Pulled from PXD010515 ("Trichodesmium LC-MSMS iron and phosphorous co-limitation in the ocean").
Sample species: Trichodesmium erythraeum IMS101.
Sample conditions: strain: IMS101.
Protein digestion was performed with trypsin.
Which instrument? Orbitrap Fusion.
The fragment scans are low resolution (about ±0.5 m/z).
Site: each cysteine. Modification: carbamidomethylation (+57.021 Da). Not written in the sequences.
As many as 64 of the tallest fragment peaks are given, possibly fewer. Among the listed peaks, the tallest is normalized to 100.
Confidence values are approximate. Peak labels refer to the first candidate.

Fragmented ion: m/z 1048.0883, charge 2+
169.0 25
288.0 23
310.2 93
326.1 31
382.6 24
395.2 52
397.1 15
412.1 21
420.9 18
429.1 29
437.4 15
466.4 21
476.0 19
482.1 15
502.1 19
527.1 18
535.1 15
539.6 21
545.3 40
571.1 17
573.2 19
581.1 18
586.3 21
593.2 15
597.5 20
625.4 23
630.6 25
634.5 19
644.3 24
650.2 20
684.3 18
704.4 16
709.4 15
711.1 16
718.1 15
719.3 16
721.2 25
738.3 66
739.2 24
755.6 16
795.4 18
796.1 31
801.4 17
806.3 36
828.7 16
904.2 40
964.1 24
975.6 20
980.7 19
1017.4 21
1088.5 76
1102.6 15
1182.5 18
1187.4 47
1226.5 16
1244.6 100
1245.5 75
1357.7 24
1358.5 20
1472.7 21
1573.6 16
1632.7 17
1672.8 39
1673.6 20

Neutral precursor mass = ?
Using (m/z − 1.00728) × 2, the mass is 2094.162 Da.

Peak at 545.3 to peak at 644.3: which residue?
The spacing of 99.0 matches valine (V), whose residue mass is 99.1.

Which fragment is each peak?
mz,ion
288.0,y2
545.3,y4
644.3,y5
1088.5,y9
1187.4,y10
1244.6,y11
1357.7,y12
1472.7,y13
801.4,y14(2+)
1672.8,y15
310.2,b3
738.3,b7
527.1,y4-H2O
1102.6,b11-H2O
395.2,a4
739.2,b7 13C
1245.5,y11 13C
1673.6,y15 13C

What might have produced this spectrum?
{"LPVIAEDLGVITTEVEQLR": "99%"}

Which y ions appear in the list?
y2, y4, y5, y9, y10, y11, y12, y13, y14 and y15.

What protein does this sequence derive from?
4-alpha-glucanotransferase (Tery_1296, Q116E8), residues 340 to 358.

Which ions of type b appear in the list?
b3 and b7.

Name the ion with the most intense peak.
Assignment for m/z 1244.6: y11, i.e. the last 11 residues (GVITTEVEQLR), charge 1+.